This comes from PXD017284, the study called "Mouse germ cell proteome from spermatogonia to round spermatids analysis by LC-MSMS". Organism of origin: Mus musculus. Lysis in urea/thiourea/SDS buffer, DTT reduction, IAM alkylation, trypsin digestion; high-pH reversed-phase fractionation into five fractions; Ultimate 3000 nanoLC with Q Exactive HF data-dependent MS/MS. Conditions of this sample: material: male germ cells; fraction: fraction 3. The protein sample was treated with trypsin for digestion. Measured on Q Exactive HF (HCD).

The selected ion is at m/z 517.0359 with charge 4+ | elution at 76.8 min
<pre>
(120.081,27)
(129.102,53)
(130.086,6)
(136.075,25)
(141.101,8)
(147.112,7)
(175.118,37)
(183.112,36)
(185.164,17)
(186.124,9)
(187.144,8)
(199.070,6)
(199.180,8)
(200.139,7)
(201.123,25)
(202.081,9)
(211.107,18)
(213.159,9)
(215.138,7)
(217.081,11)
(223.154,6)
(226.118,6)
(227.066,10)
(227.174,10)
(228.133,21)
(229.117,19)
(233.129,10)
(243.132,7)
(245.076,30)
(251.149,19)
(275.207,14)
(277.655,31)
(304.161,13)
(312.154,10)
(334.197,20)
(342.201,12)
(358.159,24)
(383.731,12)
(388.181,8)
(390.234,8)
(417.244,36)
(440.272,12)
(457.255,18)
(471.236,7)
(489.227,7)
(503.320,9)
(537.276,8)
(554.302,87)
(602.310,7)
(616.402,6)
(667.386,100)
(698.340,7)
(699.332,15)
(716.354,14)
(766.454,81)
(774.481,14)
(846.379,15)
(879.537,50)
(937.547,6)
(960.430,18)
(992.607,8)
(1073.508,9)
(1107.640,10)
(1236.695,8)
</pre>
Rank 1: LNSGKDTIEDILVLHLER - 0.99
Mods: none
Explained intensity: 72%
Bonds covered: 12 of 17
Organism: Mus musculus
Neutral mass: 2064.114 Da
Peak assignments: 175.118 y1, 185.164 int. LV-28, 186.124 int. GK, 187.144 int. TI-28, 199.070 int. DT-18, 199.180 int. IL-28, 200.139 a2, 201.123 int. DI-28, 202.081 int. NS, 211.107 b2-17, 213.159 int. LV, 215.138 int. TI, 217.081 int. DT, 223.154 int. LH-28, 227.066 int. ED-18, 227.174 int. IL, 228.133 b2, 229.117 int. DI, 243.132 int. IE, 245.076 int. ED, 251.149 int. LH, 277.655 y4^2, 304.161 y2, 334.197 y5^2, 342.201 int. DIL, 358.159 int. IED, 383.731 y6^2, 388.181 int. SGKD, 417.244 y3, 440.272 y7^2, 537.276 y4-17, 554.302 y4, 667.386 y5, 698.340 b7-18, 699.332 b7-17, 716.354 b7, 766.454 y6, 879.537 y7, 1073.508 b10, 1107.640 y9, 1236.695 y10